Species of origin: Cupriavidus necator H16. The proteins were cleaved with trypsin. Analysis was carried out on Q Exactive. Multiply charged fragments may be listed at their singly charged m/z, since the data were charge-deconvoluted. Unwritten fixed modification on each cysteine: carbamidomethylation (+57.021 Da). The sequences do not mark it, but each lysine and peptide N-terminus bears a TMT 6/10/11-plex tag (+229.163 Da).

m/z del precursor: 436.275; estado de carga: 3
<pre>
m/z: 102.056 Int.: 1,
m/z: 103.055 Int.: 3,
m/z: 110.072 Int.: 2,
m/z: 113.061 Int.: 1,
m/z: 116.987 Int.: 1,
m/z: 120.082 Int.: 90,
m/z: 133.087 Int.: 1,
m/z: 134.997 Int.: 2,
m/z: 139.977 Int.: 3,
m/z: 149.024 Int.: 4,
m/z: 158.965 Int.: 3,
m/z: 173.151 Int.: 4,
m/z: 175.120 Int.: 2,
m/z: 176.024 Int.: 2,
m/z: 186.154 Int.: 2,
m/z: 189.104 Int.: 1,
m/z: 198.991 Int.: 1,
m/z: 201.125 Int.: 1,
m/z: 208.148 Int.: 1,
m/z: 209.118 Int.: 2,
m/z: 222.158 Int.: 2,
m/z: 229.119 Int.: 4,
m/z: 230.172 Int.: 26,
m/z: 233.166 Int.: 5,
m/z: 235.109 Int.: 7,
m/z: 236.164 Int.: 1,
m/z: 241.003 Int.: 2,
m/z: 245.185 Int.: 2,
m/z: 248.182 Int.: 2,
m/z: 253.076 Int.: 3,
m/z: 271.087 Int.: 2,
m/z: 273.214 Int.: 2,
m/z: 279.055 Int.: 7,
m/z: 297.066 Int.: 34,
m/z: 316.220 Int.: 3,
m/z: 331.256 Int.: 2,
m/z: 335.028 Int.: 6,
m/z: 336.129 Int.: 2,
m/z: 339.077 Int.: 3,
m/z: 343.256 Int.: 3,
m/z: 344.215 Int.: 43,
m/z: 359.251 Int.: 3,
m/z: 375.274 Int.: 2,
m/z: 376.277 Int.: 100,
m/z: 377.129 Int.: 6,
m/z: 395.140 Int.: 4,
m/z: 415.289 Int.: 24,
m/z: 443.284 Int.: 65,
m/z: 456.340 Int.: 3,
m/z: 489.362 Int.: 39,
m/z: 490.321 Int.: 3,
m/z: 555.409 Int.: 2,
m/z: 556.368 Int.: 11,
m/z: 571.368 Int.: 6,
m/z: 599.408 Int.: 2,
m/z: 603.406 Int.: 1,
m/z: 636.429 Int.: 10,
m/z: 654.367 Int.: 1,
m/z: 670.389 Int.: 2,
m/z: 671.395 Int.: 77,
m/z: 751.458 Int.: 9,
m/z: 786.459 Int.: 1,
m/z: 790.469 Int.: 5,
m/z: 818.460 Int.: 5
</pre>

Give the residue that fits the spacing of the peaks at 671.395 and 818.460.
A gap of 147.065 fits phenylalanine (F), residue mass 147.068.

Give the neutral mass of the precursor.
1305.803 Da, i.e. (m/z − 1.00728) × 3.

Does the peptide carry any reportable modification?
No, none.

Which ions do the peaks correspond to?
376.277 y1; 489.362 y2; 245.185 y2^2+; 636.429 y3; 751.458 y4; 344.215 b1; 443.284 b2; 556.368 b3; 671.395 b4; 818.460 b5; 359.251 y1-NH3; 654.367 b4-NH3; 316.220 a1; 415.289 a2; 790.469 a5; 201.125 internal LD-CO; 229.119 internal LD; 120.082 imm(F); 230.172 tag ion

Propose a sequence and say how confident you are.
NVLDFLK
Confidence in the match: 0.99

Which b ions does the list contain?
b1, b2, b3, b4 and b5.

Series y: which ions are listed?
y1, y2, y3 and y4.

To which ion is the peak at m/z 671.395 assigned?
The peak at m/z 671.395 is b4: the first 4 residues (NVLD), charge 1+.